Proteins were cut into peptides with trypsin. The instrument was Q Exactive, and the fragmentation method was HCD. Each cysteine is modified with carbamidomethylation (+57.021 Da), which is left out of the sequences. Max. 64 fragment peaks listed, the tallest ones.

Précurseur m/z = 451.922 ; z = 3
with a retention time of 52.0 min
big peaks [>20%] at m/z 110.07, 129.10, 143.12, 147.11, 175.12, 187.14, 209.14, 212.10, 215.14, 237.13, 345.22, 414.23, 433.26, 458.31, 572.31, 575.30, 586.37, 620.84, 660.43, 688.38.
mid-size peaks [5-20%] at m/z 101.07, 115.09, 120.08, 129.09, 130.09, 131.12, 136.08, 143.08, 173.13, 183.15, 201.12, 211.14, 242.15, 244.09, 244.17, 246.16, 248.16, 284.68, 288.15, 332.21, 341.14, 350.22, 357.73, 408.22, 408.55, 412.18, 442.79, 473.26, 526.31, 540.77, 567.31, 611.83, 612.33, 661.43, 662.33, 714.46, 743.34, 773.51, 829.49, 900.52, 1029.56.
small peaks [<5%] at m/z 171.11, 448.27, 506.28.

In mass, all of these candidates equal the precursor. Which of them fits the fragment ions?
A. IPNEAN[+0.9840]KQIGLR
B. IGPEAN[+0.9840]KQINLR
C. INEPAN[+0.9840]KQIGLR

A
The counts of b and y ions that match are 12 for A, 3 for B and 9 for C.

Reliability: 0.99
Annotation:
- 175.12: y1
- 345.22: y3
- 458.31: y4
- 586.37: y5
- 714.46: y6
- 357.73: y6^2
- 829.49: y7
- 900.52: y8
- 1029.56: y9
- 572.31: y10^2
- 620.84: y11^2
- 414.23: y11^3
- 211.14: b2
- 506.28: y9-H2O^2
- 611.83: y11-H2O^2
- 612.33: y11-NH3^2
- 183.15: a2
- 341.14: int(PNE)
- 412.18: int(PNEA)
- 101.07: imm Q